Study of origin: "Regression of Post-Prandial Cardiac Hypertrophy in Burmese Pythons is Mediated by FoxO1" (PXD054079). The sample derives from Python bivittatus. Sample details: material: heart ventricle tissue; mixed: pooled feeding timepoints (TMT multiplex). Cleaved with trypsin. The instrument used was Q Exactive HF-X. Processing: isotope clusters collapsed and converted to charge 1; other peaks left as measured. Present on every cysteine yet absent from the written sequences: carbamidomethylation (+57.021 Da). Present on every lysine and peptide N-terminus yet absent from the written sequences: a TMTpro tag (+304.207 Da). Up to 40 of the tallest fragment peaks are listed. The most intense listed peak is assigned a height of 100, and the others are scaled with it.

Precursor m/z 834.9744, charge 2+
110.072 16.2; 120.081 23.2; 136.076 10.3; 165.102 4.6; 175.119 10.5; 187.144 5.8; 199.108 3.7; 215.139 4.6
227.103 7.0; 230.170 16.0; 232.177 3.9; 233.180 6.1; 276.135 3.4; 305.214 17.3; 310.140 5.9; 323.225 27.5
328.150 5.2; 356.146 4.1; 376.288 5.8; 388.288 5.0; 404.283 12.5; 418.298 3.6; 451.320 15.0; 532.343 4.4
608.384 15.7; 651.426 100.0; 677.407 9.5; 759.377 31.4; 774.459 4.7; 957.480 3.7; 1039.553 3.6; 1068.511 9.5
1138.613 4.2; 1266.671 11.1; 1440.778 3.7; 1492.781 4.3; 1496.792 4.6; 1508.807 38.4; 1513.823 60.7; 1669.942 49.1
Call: VQALCYLQLTR (confidence 0.90)
Intensity explained: 11%
Protein match: WD repeat and FYVE domain-containing protein 1 (WDFY1, A0A9F3QT01)
Protein positions: 179-189
Measured neutral mass: 1667.934 Da
What each peak is: immonium Y at 136.076, y1 at 175.119, tag ion at 305.214, a1 at 376.288, b1 at 404.283, b2 at 532.343, b6 at 1039.553